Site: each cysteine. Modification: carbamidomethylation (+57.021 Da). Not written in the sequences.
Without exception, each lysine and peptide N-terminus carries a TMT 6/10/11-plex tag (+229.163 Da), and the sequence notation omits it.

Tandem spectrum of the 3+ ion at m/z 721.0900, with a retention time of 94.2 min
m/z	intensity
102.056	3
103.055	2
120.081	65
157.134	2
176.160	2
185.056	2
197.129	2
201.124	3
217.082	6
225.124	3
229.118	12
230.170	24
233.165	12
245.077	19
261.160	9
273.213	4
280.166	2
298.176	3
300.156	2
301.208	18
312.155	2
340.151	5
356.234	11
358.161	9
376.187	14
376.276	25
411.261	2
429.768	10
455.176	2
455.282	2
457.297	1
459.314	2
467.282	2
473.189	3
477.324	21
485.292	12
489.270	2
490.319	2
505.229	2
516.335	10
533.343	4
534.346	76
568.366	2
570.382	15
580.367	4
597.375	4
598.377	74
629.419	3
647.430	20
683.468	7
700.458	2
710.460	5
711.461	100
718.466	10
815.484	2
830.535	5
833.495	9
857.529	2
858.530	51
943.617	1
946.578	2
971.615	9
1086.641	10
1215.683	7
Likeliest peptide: APSIIFIDELDAIGTK
Assignment confidence: 99%
PTMs: only the fixed ones | Formula: C94[13C]8H167N19[15N]2O29 | Calculated monoisotopic mass: 2160.2448 Da | Precursor error: +1.6 ppm | Explained intensity: 92% | Bonds covered: 14 of 15 | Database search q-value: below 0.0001 | Protein's organism: Mus musculus | Precursor neutral mass: 2160.248 Da | Order not shown by the fragments: P2-S3
Annotation: 102.056 E immonium, 120.081 F immonium, 201.124 int(SI), 217.082 int(DE-CO), 229.118 int(ID), 230.170 cleaved tag, 233.165 int(IF-CO), 245.077 int(DE), 261.160 int(IF), 273.213 a1, 280.166 int(PSI-H2O), 298.176 int(PSI), 300.156 int(LDA), 301.208 b1, 340.151 int(IDE-H2O), 358.161 int(IDE), 376.187 int(FID), 376.276 y1, 411.261 int(PSII), 457.297 a3, 459.314 y2-H2O, 467.282 b3-H2O, 473.189 int(DELD), 477.324 y2, 485.292 b3, 489.270 int(IFID), 505.229 int(FIDE), 516.335 y3-H2O, 534.346 y3, 570.382 a4, 580.367 b4-H2O, 598.377 b4, 629.419 y4-H2O, 647.430 y4, 683.468 a5, 700.458 y5-H2O, 711.461 b5, 718.466 y5, 815.484 y6-H2O, 830.535 a6, 833.495 y6, 858.530 b6, 943.617 a7, 946.578 y7, 971.615 b7, 1086.641 b8, 1215.683 b9

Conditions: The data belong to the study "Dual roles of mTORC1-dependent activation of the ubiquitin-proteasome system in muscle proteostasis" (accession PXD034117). Taxonomy: Mus musculus. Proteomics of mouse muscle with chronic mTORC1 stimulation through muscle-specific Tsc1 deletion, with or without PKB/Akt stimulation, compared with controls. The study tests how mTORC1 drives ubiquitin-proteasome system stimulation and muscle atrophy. Experimental condition: material: skeletal muscle. Cleavage enzyme: trypsin. The mass spectrometer was Q Exactive HF.